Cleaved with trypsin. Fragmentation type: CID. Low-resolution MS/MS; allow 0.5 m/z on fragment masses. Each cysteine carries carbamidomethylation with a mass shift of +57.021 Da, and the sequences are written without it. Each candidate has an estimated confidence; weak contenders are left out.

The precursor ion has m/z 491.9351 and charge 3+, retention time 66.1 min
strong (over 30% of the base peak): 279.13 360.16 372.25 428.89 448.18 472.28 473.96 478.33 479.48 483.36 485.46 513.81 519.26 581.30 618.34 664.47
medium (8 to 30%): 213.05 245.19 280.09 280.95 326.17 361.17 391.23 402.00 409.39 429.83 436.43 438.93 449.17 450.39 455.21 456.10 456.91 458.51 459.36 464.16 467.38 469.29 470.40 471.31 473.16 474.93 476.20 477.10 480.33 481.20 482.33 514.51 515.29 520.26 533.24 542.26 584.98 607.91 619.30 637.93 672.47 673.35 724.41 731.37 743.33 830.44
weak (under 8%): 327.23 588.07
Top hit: RAPSMEALVAGMLK
Confidence: firm, 99%
Could also be: -
Calculated monoisotopic mass: 1472.7843 Da
Precursor mass error: -0.6 ppm
Share of listed intensity explained: 43%
Bonds covered: 8 of 13
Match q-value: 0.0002
Precursor neutral mass: 1472.783 Da
Residues the ladder does not order: R1-E6
Assigned peaks: 391.23 = y3, 448.18 = y4, 519.26 = y5, 618.34 = y6, 731.37 = y7, 402.00 = y8++, 743.33 = b7, 372.25 = b7++, 428.89 = b8++, 478.33 = b9++, 513.81 = b10++, 542.26 = b11++, 607.91 = b12++, 664.47 = b13++, 449.17 = y4 isotope, 520.26 = y5 isotope, 619.30 = y6 isotope